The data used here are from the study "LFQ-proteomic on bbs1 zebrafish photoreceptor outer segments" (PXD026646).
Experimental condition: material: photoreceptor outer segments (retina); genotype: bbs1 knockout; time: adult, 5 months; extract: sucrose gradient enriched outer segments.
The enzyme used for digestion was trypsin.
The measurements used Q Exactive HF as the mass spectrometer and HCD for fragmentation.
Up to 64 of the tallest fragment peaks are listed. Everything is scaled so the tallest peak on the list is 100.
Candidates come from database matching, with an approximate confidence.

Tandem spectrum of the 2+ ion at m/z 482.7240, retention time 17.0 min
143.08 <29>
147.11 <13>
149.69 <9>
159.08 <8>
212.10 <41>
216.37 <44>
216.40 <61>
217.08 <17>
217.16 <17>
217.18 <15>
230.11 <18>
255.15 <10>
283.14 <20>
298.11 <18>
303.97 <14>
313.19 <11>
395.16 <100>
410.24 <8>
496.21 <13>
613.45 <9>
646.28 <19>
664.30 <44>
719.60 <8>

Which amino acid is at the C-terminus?
The residue is lysine (K).

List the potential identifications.
1. AASAPATPC(+47.98)K, probability 0.85

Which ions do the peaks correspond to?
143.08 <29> b2
147.11 <13> y1
149.69 <9> ?
159.08 <8> AS internal
212.10 <41> b3-H2O
216.37 <44> ?
216.40 <61> ?
217.08 <17> ?
217.16 <17> ?
217.18 <15> ?
230.11 <18> b3
255.15 <10> ?
283.14 <20> b4-H2O
298.11 <18> y2
303.97 <14> ?
313.19 <11> ?
395.16 <100> y3
410.24 <8> ?
496.21 <13> y4
613.45 <9> ?
646.28 <19> y6-H2O
664.30 <44> y6
719.60 <8> ?

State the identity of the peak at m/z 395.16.
The ion observed at m/z 395.16 is y3. It represents the last 3 residues (PCK), charge 1+.